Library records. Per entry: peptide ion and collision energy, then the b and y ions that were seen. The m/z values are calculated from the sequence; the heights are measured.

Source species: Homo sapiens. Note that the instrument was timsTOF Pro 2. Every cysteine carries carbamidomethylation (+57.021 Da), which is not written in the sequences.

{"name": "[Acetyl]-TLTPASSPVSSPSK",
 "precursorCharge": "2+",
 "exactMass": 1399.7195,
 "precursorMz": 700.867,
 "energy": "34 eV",
 "mz_values": [234.14, 331.20, 700.35, 701.38, 1070.54, 1254.62],
 "intensity_values": [12, 40, 2, 100, 11, 9],
 "label": ["y2", "y3", "b7", "y7", "b11", "b13"]}

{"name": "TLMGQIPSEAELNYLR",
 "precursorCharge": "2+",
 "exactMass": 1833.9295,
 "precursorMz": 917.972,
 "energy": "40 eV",
 "mz_values": [215.14, 288.20, 451.27, 531.26, 644.34, 678.39, 741.40, 957.47, 1191.60, 1304.68],
 "intensity_values": [45, 74, 43, 47, 100, 54, 49, 57, 28, 34],
 "label": ["b2", "y2", "y3", "b5", "b6", "y5", "b7", "b9", "y10", "y11"]}

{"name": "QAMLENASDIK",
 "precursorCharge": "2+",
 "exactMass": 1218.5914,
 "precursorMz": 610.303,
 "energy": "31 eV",
 "mz_values": [260.20, 331.14, 375.22, 444.23, 462.26, 533.29, 573.27, 647.34, 687.31, 758.35, 776.38, 845.38, 889.46, 960.41, 1020.50, 1073.49, 1091.54],
 "intensity_values": [25, 17, 6, 13, 26, 17, 8, 55, 4, 10, 100, 6, 23, 11, 8, 2, 11],
 "label": ["y2", "b3", "y3", "b4", "y4", "y5", "b5", "y6", "b6", "b7", "y7", "b8", "y8", "b9", "y9", "b10", "y10"]}

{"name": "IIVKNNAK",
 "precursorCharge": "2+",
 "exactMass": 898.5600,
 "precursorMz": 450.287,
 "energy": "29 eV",
 "mz_values": [227.18, 332.19, 446.24, 454.34, 568.38, 574.33, 673.40, 682.42, 753.46, 786.48],
 "intensity_values": [9, 10, 31, 5, 5, 44, 100, 3, 1, 36],
 "label": ["b2", "y3", "y4", "b4", "b5", "y5", "y6", "b6", "b7", "y7"]}

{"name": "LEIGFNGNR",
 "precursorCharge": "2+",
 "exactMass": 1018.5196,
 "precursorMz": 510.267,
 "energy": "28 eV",
 "mz_values": [346.18, 413.24, 460.23, 607.29, 664.32, 777.40, 906.44],
 "intensity_values": [18, 36, 30, 4, 100, 96, 38],
 "label": ["y3", "b4", "y4", "y5", "y6", "y7", "y8"]}

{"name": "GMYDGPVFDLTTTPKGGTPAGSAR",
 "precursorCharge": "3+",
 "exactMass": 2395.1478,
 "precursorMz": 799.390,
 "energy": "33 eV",
 "mz_values": [352.13, 467.16, 499.77, 524.18, 550.30, 558.30, 600.82, 621.23, 651.34, 707.89, 716.37, 720.30, 765.40, 773.39, 838.93, 867.37, 888.47, 901.48, 936.99, 965.51, 998.54, 1023.02, 1032.49, 1099.59, 1104.55, 1111.53, 1196.53, 1200.63],
 "intensity_values": [9, 24, 25, 57, 30, 10, 20, 21, 41, 48, 19, 12, 52, 16, 35, 28, 17, 32, 71, 65, 27, 100, 23, 6, 36, 19, 19, 16],
 "label": ["b3", "b4", "y11++", "b5", "y12++", "y6", "y13++", "b6", "y14++", "y15++", "y8", "b7", "y16++", "y9", "y17++", "b8", "y18++", "y10", "y19++", "y20++", "y11", "y21++", "b21++", "y12", "y22++", "b23++", "b11", "y13"]}

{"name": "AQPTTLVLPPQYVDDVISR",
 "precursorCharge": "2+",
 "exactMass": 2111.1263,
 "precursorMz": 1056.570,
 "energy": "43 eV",
 "mz_values": [474.30, 499.25, 612.34, 704.36, 711.40, 824.49, 921.54, 966.49, 1146.65, 1191.60, 1288.65, 1401.74, 1500.81, 1613.89],
 "intensity_values": [72, 31, 48, 83, 81, 100, 31, 17, 52, 8, 32, 45, 19, 19],
 "label": ["y4", "b5", "b6", "y6", "b7", "b8", "b9", "y8", "b11", "y10", "y11", "y12", "y13", "y14"]}

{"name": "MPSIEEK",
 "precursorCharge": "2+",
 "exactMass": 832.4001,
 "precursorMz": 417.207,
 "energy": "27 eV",
 "mz_values": [276.16, 405.20, 429.22, 518.28, 558.26, 702.37],
 "intensity_values": [44, 100, 34, 71, 50, 46],
 "label": ["y2", "y3", "b4", "y4", "b5", "y6"]}

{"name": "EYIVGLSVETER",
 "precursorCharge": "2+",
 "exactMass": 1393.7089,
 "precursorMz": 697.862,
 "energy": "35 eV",
 "mz_values": [293.11, 405.21, 406.20, 505.27, 534.25, 562.29, 633.32, 675.37, 720.35, 762.40, 833.44, 861.47, 890.46, 989.53, 990.51, 1102.61],
 "intensity_values": [12, 15, 20, 4, 16, 10, 17, 5, 38, 3, 8, 5, 100, 22, 7, 4],
 "label": ["b2", "y3", "b3", "b4", "y4", "b5", "y5", "b6", "y6", "b7", "y7", "b8", "y8", "y9", "b9", "y10"]}

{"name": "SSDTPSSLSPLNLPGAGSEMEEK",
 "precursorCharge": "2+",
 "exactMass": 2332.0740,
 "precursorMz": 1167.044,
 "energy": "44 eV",
 "mz_values": [575.23, 665.28, 752.31, 775.35, 809.33, 862.38, 937.39, 1034.45, 1299.64, 1471.71],
 "intensity_values": [38, 27, 13, 100, 74, 79, 77, 45, 77, 35],
 "label": ["b6", "y5", "y6", "b8", "y7", "b9", "y9", "y10", "b13", "y14"]}

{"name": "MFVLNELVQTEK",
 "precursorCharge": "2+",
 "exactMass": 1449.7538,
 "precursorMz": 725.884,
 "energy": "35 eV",
 "mz_values": [279.12, 377.20, 378.18, 505.26, 604.33, 717.41, 734.35, 846.46, 847.44, 960.50, 1073.58, 1074.57, 1172.65],
 "intensity_values": [71, 37, 77, 25, 100, 70, 71, 59, 28, 92, 56, 29, 16],
 "label": ["b2", "y3", "b3", "y4", "y5", "y6", "b6", "y7", "b7", "y8", "y9", "b9", "y10"]}

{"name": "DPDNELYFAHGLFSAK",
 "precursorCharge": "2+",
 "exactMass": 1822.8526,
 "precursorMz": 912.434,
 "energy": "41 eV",
 "mz_values": [305.18, 328.11, 442.16, 452.25, 565.33, 571.20, 622.36, 684.28, 759.41, 830.45, 847.35, 977.52, 994.42, 1065.45, 1140.58, 1202.51, 1253.67, 1496.75, 1519.69],
 "intensity_values": [71, 14, 14, 59, 38, 98, 55, 56, 62, 100, 57, 47, 25, 53, 49, 24, 52, 26, 31],
 "label": ["y3", "b3", "b4", "y4", "y5", "b5", "y6", "b6", "y7", "y8", "b7", "y9", "b8", "b9", "y10", "b10", "y11", "y13", "b13"]}

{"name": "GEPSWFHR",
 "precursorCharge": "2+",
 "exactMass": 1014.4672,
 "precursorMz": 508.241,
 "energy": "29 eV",
 "mz_values": [312.18, 371.16, 459.25, 645.33, 704.30, 732.36, 829.41],
 "intensity_values": [17, 21, 47, 60, 21, 72, 100],
 "label": ["y2", "b4", "y3", "y4", "b6", "y5", "y6"]}

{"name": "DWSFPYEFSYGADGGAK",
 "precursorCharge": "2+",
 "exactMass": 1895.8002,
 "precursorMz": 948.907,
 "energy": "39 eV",
 "mz_values": [302.11, 332.19, 389.15, 447.22, 518.26, 536.21, 575.28, 633.27, 738.34, 796.33, 825.37, 925.37, 972.44, 1072.44, 1101.48, 1159.47, 1264.55, 1322.54, 1361.60, 1508.67],
 "intensity_values": [85, 37, 100, 14, 61, 67, 65, 34, 53, 42, 36, 15, 38, 35, 32, 27, 28, 27, 23, 28],
 "label": ["b2", "y4", "b3", "y5", "y6", "b4", "y7", "b5", "y8", "b6", "y9", "b7", "y10", "b8", "y11", "b9", "y12", "b10", "y13", "y14"]}